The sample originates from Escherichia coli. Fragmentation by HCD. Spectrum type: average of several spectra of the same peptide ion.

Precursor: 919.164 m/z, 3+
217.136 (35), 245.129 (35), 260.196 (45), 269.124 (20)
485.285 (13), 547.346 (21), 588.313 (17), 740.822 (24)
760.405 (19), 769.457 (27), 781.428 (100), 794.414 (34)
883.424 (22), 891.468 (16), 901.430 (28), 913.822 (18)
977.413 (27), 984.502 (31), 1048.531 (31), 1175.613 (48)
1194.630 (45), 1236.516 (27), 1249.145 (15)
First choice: RALIVTDRFLFNN[Deamidated]GYADQITSVLK
Estimated confidence: good, 85%
Modified residues: deamidation on N13
Order not fixed by the main ion series: R1-D7, R8-N13, G14-Y15, A16-D17, T20-V22, L23-K24
Matched peaks:
y2+	260.196
y5+	547.346
b7+	769.457
b13++	781.428
b15++	891.468
b17++	984.502
b18++	1048.531
y11+	1194.630